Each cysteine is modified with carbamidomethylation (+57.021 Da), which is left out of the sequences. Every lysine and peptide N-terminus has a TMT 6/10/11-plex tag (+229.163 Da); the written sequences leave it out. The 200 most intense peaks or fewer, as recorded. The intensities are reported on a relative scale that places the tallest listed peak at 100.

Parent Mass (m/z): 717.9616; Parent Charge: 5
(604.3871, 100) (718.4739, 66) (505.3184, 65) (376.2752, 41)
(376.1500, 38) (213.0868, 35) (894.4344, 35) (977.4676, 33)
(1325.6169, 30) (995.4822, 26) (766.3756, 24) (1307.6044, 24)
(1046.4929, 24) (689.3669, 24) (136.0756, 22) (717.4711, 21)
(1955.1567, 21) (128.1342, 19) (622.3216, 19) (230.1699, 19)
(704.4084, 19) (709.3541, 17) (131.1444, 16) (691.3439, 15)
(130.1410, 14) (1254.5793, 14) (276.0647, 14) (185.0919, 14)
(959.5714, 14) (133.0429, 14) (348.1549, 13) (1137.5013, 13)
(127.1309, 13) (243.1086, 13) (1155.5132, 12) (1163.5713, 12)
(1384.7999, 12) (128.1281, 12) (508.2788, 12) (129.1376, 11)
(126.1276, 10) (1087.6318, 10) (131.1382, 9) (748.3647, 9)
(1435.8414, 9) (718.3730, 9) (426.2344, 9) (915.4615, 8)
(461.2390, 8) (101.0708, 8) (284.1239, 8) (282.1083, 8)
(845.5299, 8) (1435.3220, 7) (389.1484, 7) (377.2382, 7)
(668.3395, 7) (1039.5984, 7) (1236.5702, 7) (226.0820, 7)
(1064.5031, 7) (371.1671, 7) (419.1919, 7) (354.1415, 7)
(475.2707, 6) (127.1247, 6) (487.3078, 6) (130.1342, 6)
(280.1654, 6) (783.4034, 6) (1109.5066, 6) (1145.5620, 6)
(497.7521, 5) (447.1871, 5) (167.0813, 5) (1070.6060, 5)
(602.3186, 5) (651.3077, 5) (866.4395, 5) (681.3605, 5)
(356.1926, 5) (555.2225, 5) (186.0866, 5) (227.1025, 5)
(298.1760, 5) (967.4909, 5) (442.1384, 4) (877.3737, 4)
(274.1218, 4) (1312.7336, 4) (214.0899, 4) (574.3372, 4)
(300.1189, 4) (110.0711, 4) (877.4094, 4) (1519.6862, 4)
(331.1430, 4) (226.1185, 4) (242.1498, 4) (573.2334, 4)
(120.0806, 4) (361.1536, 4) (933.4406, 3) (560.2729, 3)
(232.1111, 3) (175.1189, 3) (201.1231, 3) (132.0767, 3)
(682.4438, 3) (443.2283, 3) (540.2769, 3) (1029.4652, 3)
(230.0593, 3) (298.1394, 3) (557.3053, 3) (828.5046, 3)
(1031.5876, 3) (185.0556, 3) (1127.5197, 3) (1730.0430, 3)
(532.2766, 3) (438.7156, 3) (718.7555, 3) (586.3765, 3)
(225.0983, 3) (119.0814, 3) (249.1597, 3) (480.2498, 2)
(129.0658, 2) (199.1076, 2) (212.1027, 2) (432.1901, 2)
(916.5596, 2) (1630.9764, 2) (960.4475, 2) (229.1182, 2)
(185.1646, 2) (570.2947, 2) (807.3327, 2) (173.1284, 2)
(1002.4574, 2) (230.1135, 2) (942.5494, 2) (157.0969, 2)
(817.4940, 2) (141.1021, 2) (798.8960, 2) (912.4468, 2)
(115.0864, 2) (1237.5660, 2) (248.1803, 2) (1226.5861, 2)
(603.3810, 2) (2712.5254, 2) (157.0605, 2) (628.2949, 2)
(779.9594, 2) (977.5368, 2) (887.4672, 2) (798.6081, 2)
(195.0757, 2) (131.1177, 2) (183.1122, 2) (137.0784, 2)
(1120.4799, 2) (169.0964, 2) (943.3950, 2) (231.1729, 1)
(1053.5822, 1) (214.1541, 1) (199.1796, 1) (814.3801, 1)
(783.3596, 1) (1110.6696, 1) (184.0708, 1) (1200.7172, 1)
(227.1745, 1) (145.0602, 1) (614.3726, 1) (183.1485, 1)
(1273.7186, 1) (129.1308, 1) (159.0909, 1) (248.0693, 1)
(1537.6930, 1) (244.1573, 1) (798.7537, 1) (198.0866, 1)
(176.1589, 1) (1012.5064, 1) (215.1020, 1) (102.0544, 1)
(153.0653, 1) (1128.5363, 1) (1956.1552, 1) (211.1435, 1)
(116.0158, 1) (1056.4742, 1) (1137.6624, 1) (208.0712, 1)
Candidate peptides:
  FMNSGQTCVAPDYILCDPSIQNQIVEK, probability 99%
PTMs: only the fixed ones | Formula: C150[13C]8H251N37[15N]2O49S3 | Share of listed intensity explained: 68% | Backbone bonds with an ion: 19 of 26 | Taxon: Homo sapiens | Stretches of unproven order: P11-D12, Y13-D17, P18-S19, Q23-I24
Annotated peaks: 101.0708 Imm-Q; 102.0544 Imm-E; 120.0806 Imm-F; 126.1276 reporter; 127.1247 reporter; 127.1309 reporter; 128.1281 reporter; 128.1342 reporter; 129.1308 reporter; 129.1376 reporter; 130.1342 reporter; 130.1410 reporter; 131.1382 reporter; 131.1444 reporter; 133.0429 Imm-C(cam); 136.0756 Imm-Y; 137.0784 Imm-Y 13C; 141.1021 internal AP-CO; 145.0602 internal SG; 157.0969 internal PS-CO; 167.0813 internal PS-H2O; 169.0964 internal AP; 173.1284 internal SI-CO; 183.1122 internal SI-H2O; 185.0919 internal PS; 186.0866 internal GQ; 199.1796 internal IL-CO; 201.1231 internal SI; 212.1027 internal QT-H2O; 213.0868 internal PD; 214.0899 internal PD 13C; 214.1541 internal IQ-CO; 227.1745 internal IL; 229.1182 internal VE; 230.1135 internal QT; 230.1699 tag ion; 231.1729 tag ion 13C; 242.1498 internal IQ; 243.1086 internal QN; 244.1573 y2-H2O++; 248.0693 internal CD-CO; 274.1218 internal LC; 276.0647 internal CD; 280.1654 internal PSI-H2O; 282.1083 internal DPS-H2O; 284.1239 internal APD; 298.1760 internal PSI; 300.1189 internal DPS; 331.1430 internal CVA; 356.1926 internal IQN; 361.1536 internal TCV; 371.1671 internal QNQ; 376.1500 internal PDY; 376.2752 y1; 377.2382 b1; 389.1484 internal LCD; 426.2344 internal PSIQ; 432.1901 internal TCVA; 443.2283 internal SIQN; 447.1871 internal APDY; 487.3078 y2-H2O; 505.3184 y2; 508.2788 b2; 540.2769 internal PSIQN; 586.3765 y3-H2O; 602.3186 internal PDYIL; 604.3871 y3; 622.3216 b3; 668.3395 internal PSIQNQ; 681.3605 a4; 691.3439 b4-H2O; 709.3541 b4; 748.3647 b5-H2O; 766.3756 b5; 828.5046 y5-NH3; 845.5299 y5; 866.4395 a6; 877.4094 b6-NH3; 894.4344 b6; 942.5494 y6-NH3; 959.5714 y6; 967.4909 a7; 977.4676 b7-H2O; 995.4822 b7; 1070.6060 y7-NH3; 1087.6318 y7; 1127.5197 a8; 1137.5013 b8-H2O; 1155.5132 b8; 1200.7172 y8; 1226.5861 a9; 1236.5702 b9-H2O; 1237.5660 b9-H2O 13C; 1254.5793 b9; 1307.6044 b10-H2O; 1325.6169 b10; 1384.7999 y10; 1519.6862 b12-H2O; 1537.6930 b12

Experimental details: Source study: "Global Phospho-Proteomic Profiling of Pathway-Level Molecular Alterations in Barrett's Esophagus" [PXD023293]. The biological source of the sample is Homo sapiens. Sample conditions: material: esophageal biopsy; multiplexed: Barrett's esophagus, paired adjacent normal and non-Barrett's control biopsies. Cleavage enzyme: trypsin. Data were collected on Q Exactive HF-X. Fragment peaks have been charge-reduced to 1+ wherever their charge could be determined.